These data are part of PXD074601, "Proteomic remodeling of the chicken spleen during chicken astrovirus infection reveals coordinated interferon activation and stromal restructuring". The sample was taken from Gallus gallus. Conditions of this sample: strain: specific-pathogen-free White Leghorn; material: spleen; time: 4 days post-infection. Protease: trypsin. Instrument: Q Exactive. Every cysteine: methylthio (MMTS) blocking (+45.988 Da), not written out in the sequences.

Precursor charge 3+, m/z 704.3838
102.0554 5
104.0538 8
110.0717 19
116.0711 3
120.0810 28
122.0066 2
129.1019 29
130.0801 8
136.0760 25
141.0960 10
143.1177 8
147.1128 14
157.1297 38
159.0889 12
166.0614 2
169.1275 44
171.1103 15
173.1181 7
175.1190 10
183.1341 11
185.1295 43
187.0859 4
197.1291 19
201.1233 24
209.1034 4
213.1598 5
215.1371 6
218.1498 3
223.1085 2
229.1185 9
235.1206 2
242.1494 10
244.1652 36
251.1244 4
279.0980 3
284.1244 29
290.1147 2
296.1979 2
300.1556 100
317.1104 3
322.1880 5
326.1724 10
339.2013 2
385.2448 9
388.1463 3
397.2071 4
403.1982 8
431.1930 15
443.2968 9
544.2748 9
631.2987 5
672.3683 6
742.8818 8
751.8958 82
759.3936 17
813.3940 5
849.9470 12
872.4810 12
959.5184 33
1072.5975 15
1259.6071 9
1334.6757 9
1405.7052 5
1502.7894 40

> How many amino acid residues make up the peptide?
20 residues.

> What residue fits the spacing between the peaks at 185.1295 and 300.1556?
Delta = 115.0261; match: aspartate (D) (residue mass 115.0269).

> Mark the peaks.
y1 = 147.1128, y2 = 244.1652, y4 = 443.2968, y6 = 672.3683, y7 = 759.3936, y8 = 872.4810, y9 = 959.5184, y10 = 1072.5975, y12 = 1334.6757, y14 = 1502.7894, y14(2+) = 751.8958, y16(2+) = 849.9470, b2 = 185.1295, b3 = 300.1556, y1-18 = 129.1019, y14-18(2+) = 742.8818, int. PV = 197.1291, int. LS = 201.1233, int. DL = 229.1185, int. PAD = 284.1244, int. SND = 317.1104, int. DLP = 326.1724, int. SNDA = 388.1463, int. ADLP = 397.2071, int. PADF = 431.1930, int. PADFL = 544.2748, imm. F = 120.0810

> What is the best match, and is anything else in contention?
IADLPVPADFLSLSNDAKPK (0.99)

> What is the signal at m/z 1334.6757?
The peak at m/z 1334.6757 comes from y12, that is, the last 12 residues (DFLSLSNDAKPK), charge 1+.

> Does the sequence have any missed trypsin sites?
There are none.

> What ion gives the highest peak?
The ion b3 gives the peak at m/z 300.1556; it corresponds to the first 3 residues (IAD), charge 1+.

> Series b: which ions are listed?
b2 and b3.